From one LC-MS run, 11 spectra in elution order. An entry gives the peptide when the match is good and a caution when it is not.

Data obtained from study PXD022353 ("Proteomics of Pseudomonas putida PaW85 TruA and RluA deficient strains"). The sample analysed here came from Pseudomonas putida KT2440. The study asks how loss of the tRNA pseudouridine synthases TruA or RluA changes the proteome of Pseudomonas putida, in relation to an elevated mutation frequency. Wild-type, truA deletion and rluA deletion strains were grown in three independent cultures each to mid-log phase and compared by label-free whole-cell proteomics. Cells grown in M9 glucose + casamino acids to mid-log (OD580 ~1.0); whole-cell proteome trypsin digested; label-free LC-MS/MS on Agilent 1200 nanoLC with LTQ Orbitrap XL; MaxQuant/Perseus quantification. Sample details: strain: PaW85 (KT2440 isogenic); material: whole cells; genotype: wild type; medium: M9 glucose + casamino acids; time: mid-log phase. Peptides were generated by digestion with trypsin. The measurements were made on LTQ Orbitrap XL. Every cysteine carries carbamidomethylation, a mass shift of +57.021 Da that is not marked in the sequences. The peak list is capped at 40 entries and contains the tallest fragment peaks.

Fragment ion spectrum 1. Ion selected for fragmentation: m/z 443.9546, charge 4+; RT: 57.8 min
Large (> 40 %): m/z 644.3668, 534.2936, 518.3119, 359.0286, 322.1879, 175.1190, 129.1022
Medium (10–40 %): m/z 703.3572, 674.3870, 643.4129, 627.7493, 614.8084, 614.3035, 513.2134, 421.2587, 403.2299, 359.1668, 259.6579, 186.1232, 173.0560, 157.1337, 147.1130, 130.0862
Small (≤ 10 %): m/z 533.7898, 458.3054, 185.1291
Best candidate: NGGREHCVDNDPVFR with an M+1 precursor - probable, 90%
Calculated mass: 1770.7856 Da | Protein: Endonuclease I (endA, Q88HI2) | Residues whose order the peaks leave open: N1-D9, N10-D11
Fragment annotation: 175.1190 (y1), 322.1879 (y2), 518.3119 (y4), 421.2587 (y3), 627.7493 (b11++), 513.2134 (b9++), 259.6579 (y4++)

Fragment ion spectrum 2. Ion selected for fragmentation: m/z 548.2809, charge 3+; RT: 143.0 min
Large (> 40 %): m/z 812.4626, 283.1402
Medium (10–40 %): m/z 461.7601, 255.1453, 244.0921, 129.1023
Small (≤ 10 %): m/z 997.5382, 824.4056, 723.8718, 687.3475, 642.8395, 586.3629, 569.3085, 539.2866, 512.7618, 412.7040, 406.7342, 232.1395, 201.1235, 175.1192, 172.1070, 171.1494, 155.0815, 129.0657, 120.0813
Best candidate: GADLFISIHADAAPSR with an M+2 precursor - probable, 90%
Calculated mass: 1639.8318 Da | Protein: N-acetylmuramoyl-L-alanine amidase AmiC (amiC, Q88DD0) | Residues whose order the peaks leave open: G1-A2, S7-I8, A10-S15
Fragment annotation: 244.0921 (b3), 412.7040 (y8++), 120.0813 (immonium F), 687.3475 (y7), 129.0657 (b2), 569.3085 (y11++), 824.4056 (y8), 175.1192 (y1), 642.8395 (y12++), 512.7618 (y10++)

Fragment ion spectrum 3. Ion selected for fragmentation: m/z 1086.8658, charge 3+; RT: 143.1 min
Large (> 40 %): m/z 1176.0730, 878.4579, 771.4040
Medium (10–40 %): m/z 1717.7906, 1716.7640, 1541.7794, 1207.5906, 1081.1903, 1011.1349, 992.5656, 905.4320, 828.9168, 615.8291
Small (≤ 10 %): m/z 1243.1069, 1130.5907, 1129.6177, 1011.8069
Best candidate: LIGECAEAGTLKDAGDDPDVTHGALVYSQVR with an M+1 precursor - possible, 60%; alternatively something else - possible, 40%
Fragment annotation: 771.4040 (y14++), 1716.7640 (b17), 1207.5906 (y23++), 615.8291 (y11++), 1011.1349 (y29+++), 828.9168 (y15++), 1541.7794 (y14), 1129.6177 (y10), 1243.1069 (y24++)

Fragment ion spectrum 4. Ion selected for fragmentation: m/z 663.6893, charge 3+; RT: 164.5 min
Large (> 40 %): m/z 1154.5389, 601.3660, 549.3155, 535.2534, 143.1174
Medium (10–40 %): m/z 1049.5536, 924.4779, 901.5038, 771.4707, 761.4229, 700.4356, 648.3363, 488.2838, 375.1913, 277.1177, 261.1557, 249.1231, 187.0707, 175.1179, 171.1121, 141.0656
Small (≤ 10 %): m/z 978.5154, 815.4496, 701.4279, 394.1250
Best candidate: ADGSIIRFDGNAAVLLNNK with an M+1 precursor - probable, 90%
Calculated mass: 1987.0487 Da | Protein: Large ribosomal subunit protein uL14 (rplN, Q88QM5) | Residues whose order the peaks leave open: A1-D2, G3-A12, L16-N17, N18-K19
Fragment annotation: 601.3660 (y5), 700.4356 (y6), 488.2838 (y4), 771.4707 (y7), 187.0707 (b2), 261.1557 (y2), 901.5038 (y17++)

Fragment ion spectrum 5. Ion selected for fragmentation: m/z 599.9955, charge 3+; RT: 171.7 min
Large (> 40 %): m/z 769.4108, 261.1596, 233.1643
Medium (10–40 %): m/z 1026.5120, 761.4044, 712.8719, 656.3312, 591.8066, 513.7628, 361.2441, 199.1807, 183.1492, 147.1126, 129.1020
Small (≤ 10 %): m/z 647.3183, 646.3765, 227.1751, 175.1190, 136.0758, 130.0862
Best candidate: FLLLEGVHQN(+0.98)AVDTLK - confident, 98%
Calculated mass: 1796.9673 Da | Protein: D-3-phosphoglycerate dehydrogenase (serA, Q88CM5) | Residues whose order the peaks leave open: F1-L2, G6-V7, H8-Q9, A11-D13, T14-L15
Fragment annotation: 233.1643 (a2), 261.1596 (b2), 769.4108 (y14++), 712.8719 (y13++), 761.4044 (y7), 513.7628 (y9++), 129.1020 (y1-H2O), 591.8066 (y11++), 147.1126 (y1), 199.1807 (internal-LL-CO), 656.3312 (y12++), 361.2441 (y3), 1026.5120 (y9), 130.0862 (y1-NH3), 227.1751 (internal-LL), 647.3183 (y12-H2O++), 646.3765 (y6)

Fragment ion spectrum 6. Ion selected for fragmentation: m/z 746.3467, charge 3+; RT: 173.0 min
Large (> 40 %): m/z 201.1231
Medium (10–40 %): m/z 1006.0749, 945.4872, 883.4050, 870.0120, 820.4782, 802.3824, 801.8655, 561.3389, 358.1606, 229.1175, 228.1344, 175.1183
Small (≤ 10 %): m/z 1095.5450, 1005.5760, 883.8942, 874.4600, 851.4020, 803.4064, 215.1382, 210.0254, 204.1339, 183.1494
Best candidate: DIELYSMCEHHM(+15.99)LPFIGK with an M+1 precursor - possible, 50%; alternatively DIELYSM(+15.99)CEHHMLPFIGK with an M+1 precursor - possible, 40%
Protein: GTP cyclohydrolase 1 1 (folE1, Q88LV4)
Fragment annotation, taking the likeliest candidate: 201.1231 (a2), 229.1175 (b2), 358.1606 (b3), 801.8655 (y13++), 561.3389 (y5), 204.1339 (y2)

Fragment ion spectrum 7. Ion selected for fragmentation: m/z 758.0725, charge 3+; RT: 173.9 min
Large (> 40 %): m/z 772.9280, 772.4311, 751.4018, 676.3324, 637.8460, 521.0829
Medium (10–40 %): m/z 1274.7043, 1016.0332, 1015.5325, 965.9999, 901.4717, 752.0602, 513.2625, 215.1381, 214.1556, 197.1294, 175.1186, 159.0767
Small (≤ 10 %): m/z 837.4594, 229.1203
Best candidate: QLVEEGLVEPPKYLPEQFR with an M+1 precursor - probable, 90%
Calculated mass: 2270.1947 Da | Protein: Flavohemoglobin expression-modulating QEGLA motif protein (PP_1499, Q88MS0) | Residues whose order the peaks leave open: Q1-L2, E5-E9, P10-L14, P15-F18
Fragment annotation: 637.8460 (y10++), 676.3324 (y5), 751.4018 (b7-H2O), 1016.0332 (y17++ iso1), 752.0602 (prec-NH3+++), 1274.7043 (y10), 214.1556 (a2), 175.1186 (y1), 965.9999 (y16++), 1015.5325 (y17++), 901.4717 (y15++)

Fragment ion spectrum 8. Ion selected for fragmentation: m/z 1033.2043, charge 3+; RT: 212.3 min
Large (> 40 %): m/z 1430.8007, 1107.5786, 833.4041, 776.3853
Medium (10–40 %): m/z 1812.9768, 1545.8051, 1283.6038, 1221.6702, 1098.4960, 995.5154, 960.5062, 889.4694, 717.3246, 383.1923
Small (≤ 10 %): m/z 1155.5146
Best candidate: YRANPDYFAGKPAVDPLIFAITTDANVR with an M+2 precursor - probable, 90%
Calculated mass: 3094.5876 Da | Protein: Periplasmic dipeptide transport protein (dppA-IV, Q88C98) | Residues whose order the peaks leave open: Y1-D6, Y7-A9, P12-V14, P16-I18, T22-R28
Fragment annotation: 1430.8007 (y13), 1107.5786 (y10), 833.4041 (b15++), 776.3853 (y7), 960.5062 (y9), 1283.6038 (b11), 889.4694 (y8), 1098.4960 (b9), 1812.9768 (y17), 1545.8051 (y14), 383.1923 (internal-PAVD), 717.3246 (b6), 1155.5146 (b10)

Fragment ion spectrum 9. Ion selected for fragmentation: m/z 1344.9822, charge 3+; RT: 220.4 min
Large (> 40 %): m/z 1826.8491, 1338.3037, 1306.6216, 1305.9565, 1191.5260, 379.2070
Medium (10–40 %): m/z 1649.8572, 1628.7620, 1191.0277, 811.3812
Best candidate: DAGYSGSVGFRPGRVDASQEQTDVESFAVLEPLADGFR with an M+3 precursor - possible, 40%; alternatively DAGYSGSVGFRPGRVDASQEQ(+0.98)TDVESFAVLEPLADGFR with an M+2 precursor - unlikely, 10%; alternatively DAGYSGSVGFRPGRVDASQ(+0.98)EQTDVESFAVLEPLADGFR with an M+2 precursor - unlikely, 10%; alternatively something else - possible, 40%
Fragment annotation, taking the likeliest candidate: 379.2070 (y3), 1191.5260 (b23++ iso1), 1338.3037 (prec-NH3+++), 811.3812 (b16++), 1191.0277 (b23++), 1649.8572 (y15)

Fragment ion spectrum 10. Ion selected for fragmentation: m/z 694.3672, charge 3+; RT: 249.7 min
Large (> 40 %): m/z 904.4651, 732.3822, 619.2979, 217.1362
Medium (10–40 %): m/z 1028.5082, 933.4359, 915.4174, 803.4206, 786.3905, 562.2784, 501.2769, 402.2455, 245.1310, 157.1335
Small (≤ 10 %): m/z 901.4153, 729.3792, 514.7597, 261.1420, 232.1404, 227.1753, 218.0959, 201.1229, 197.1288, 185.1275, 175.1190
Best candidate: M(+15.99)ISSQEVGTLITALGCGIGR with an M+2 precursor - probable, 90%
Calculated mass: 2078.0500 Da | Residues whose order the peaks leave open: M1-I11, G17-I18
Fragment annotation: 619.2979 (y6), 904.4651 (y9), 732.3822 (y7), 803.4206 (y8), 786.3905 (y8-NH3), 402.2455 (y4), 157.1335 (internal-AL-CO), 562.2784 (y5), 185.1275 (internal-AL), 197.1288 (b2-CH4SO), 175.1190 (y1), 232.1404 (y2), 201.1229 (internal-IS), 227.1753 (internal-LI)

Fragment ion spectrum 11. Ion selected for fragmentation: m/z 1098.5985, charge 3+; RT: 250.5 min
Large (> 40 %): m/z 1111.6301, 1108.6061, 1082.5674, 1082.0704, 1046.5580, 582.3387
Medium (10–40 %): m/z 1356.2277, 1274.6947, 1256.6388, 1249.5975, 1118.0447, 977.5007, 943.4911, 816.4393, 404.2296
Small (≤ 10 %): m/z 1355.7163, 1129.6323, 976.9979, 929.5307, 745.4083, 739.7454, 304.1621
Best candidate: LFLHAYALTVPLPDGGELKLEAPVDEVWAK with an M+2 precursor - probable, 90%
Calculated mass: 3290.7591 Da | Protein: Pseudouridine synthase (rluC, A0A140FW35) | Residues whose order the peaks leave open: L1-A5, T9-V10, P11-L12, P13-K19, L20-A22, P23-V27, W28-K30
Fragment annotation: 1082.5674 (y20++ iso1), 1082.0704 (y20++), 1111.6301 (b10-H2O), 582.3387 (b5), 977.5007 (y18++ iso1), 816.4393 (b7), 1356.2277 (y25++ iso1), 404.2296 (y3), 1256.6388 (y11), 943.4911 (y8), 976.9979 (y18++), 745.4083 (b6), 929.5307 (b8), 1355.7163 (y25++), 1129.6323 (b10)